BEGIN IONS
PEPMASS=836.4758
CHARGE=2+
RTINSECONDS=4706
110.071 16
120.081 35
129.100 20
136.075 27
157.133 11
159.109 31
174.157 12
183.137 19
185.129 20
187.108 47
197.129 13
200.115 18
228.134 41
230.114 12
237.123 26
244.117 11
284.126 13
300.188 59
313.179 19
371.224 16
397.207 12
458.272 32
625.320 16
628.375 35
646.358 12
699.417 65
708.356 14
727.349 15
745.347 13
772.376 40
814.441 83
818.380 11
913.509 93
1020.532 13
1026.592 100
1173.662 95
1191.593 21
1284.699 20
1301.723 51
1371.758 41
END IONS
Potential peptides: {"SVLAQFLVDAGIRPVS": "99%"}
Modifications: none
Formula: C76H126N20O22
Calculated monoisotopic mass: 1670.9356 Da
Precursor mass error: +0.9 ppm
Explained intensity: 63%
Bonds covered: 10 of 15
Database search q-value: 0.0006
Specificity: one end was not made by the enzyme
Residues whose order the peaks leave open: S1-V2, G11-I12, R13-S16
Marked peaks: 458.272 y4, 628.375 y6, 699.417 y7, 814.441 y8, 913.509 y9, 1026.592 y10, 1173.662 y11, 1301.723 y12, 187.108 b2, 300.188 b3, 371.224 b4, 646.358 b6, 1284.699 y12-NH3, 157.133 internal LA-CO, 185.129 internal LA, 197.129 internal PV, 120.081 imm F

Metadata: Protein cleavage by trypsin.